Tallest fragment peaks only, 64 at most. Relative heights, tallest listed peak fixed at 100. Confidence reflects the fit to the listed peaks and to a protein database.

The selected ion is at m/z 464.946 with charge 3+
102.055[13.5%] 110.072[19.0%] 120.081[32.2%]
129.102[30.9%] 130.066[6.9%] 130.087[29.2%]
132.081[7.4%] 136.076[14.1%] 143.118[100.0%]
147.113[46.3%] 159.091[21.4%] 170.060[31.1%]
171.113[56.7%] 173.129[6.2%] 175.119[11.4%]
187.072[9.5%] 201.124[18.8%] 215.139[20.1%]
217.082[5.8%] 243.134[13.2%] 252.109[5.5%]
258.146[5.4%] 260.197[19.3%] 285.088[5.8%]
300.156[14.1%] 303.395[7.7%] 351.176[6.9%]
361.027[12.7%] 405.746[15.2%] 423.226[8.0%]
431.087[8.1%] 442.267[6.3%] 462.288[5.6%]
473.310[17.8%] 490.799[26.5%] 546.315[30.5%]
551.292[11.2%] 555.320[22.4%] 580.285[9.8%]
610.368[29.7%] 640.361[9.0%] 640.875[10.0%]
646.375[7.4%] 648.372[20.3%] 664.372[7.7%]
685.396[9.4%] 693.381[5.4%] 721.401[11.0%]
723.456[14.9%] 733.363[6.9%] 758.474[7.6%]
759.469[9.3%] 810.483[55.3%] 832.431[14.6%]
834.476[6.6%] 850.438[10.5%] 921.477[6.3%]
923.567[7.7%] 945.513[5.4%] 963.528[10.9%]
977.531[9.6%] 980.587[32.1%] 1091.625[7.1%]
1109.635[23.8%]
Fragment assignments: y_1 = 147.113, y_2 = 260.197, y_4 = 473.310, y_5 = 610.368, y_6 = 723.456, y_7 = 810.483, y_7++ = 405.746, y_8 = 923.567, y_8++ = 462.288, y_9 = 980.587, y_9++ = 490.799, y_10 = 1109.635, y_10++ = 555.320, b_2 = 171.113, y_1-H2O = 129.102, y_1-NH3 = 130.087, y_10-H2O = 1091.625, y_10-H2O++ = 546.315, a_2 = 143.118, int(LS-CO) = 173.129, int(EG) = 187.072, int(LS) = 201.124, int(IE-CO) = 215.139, int(IE) = 243.134, int(HN) = 252.109, int(GLS) = 258.146, int(GIE) = 300.156, int(HNV) = 351.176, E immonium = 102.055, H immonium = 110.072
Best candidate: LGIEGLSLHNVLK
Confidence: very high, 99%
Modifications: none | Formula: C63H109N17O18 | Theoretical neutral mass: 1391.8136 Da | Share of listed intensity explained: 66% | Species: Homo sapiens | Stretches of unproven order: L1-G2, N10-V11

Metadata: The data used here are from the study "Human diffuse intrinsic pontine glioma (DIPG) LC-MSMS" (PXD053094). The sample was obtained from Homo sapiens. Digestion protease: trypsin. Instrument = Q Exactive HF; fragmentation = HCD.